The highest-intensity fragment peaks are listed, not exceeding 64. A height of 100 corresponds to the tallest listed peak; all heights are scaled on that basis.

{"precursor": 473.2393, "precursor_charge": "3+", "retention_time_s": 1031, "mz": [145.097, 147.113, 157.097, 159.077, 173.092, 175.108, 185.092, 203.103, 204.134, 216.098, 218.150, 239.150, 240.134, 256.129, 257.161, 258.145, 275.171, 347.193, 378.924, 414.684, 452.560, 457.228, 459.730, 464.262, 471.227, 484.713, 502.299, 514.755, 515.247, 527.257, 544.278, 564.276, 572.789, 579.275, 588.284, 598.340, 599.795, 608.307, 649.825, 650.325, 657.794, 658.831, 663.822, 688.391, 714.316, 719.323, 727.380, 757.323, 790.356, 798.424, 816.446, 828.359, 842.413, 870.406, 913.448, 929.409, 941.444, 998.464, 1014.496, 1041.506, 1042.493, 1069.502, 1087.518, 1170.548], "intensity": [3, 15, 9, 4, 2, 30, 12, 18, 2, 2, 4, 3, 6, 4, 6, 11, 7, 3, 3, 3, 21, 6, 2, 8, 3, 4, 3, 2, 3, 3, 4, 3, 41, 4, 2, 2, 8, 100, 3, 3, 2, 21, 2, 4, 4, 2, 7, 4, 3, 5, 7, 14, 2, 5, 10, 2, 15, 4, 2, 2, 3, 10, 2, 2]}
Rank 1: TTAGGNREENIQK (firm, 99%)
Theoretical neutral mass: 1416.6957 Da
Bond coverage: 7 of 12
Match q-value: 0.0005
Taxon: Mus musculus
Measured neutral mass: 1416.696 Da
Order not shown by the fragments: G5-E9, N10-I11
Assignments: int(TA-CO) = 145.097 | y_1 = 147.113 | int(TA) = 173.092 | a_2 = 175.108 | b_2-H2O = 185.092 | b_2 = 203.103 | b_3-H2O = 256.129 | y_2-H2O = 257.161 | y_2-NH3 = 258.145 | y_2 = 275.171 | y_4 = 502.299 | y_9²⁺ = 544.278 | y_10-NH3²⁺ = 564.276 | y_10²⁺ = 572.789 | y_11-NH3²⁺ = 599.795 | y_11²⁺ = 608.307 | y_12-H2O²⁺ = 649.825 | y_12-H2O²⁺ M+1 = 650.325 | y_12²⁺ = 658.831

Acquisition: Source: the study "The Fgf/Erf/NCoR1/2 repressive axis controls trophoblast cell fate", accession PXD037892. Sample: Mus musculus. Conditions of this sample: strain: TSGFP trophoblast stem cell line; material: trophoblast stem cells; genotype: Tbl1x-3xFlag overexpression; treatment: PD0325901; dose: 3 µM; extract: anti-FLAG co-immunoprecipitation of nuclear extract, on-bead digest; method: Orbitrap Fusion Lumos. enzyme=trypsin. Precursor fragmentation: HCD.